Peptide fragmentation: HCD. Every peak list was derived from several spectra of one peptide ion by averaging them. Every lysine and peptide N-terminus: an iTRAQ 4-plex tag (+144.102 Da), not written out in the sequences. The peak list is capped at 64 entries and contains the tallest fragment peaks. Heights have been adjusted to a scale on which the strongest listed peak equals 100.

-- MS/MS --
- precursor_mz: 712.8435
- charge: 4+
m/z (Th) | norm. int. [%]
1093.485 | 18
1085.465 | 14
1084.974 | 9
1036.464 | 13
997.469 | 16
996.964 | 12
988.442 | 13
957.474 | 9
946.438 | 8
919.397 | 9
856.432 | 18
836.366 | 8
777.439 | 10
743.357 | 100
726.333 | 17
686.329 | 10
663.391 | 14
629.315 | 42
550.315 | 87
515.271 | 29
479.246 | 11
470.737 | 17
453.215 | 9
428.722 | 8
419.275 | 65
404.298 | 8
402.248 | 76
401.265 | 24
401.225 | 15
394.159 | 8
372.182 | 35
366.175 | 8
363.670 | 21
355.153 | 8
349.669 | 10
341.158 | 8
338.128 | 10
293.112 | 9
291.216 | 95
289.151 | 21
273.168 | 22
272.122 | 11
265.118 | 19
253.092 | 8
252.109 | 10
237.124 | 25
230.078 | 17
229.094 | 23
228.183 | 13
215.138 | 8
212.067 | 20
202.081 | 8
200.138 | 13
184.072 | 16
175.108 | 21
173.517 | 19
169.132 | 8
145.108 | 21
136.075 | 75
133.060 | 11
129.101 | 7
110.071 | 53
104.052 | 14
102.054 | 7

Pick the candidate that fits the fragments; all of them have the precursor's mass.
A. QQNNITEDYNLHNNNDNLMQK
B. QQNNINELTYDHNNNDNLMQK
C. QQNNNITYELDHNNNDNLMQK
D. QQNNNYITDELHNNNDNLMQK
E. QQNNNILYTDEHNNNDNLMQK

Option C: QQNNNITYELDHNNNDNLMQK.

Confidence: 0.99
Labelled peaks: b5 743.357 | y1 291.216 | y3 550.315 | y2-NH3 402.248 | immonium Y 136.075 | y2 419.275 | immonium H 110.071 | b4 629.315 | b3 515.271 | int TY-CO 237.124 | y2-H2O 401.265 | int NN 229.094 | b1 273.168 | tag ion 145.108 | int TY 265.118 | b17++ 1093.485 | b6 856.432 | int ND 230.078 | b5-NH3 726.333 | y15++ isotope 997.469 | b2 401.225 | y4 663.391 | b17-NH3++ isotope 1085.465 | immonium M 104.052 | b16++ 1036.464 | y15-NH3++ 988.442 | y15++ 996.964 | y5 777.439 | y10++ 686.329 | int HN 252.109 | b17-NH3++ 1084.974 | b7 957.474 | int YE 293.112 | int ND-CO 202.081 | int DH 253.092 | int TYE 394.159 | int IT 215.138 | y14++ 946.438 | int LDH 366.175 | immonium E 102.054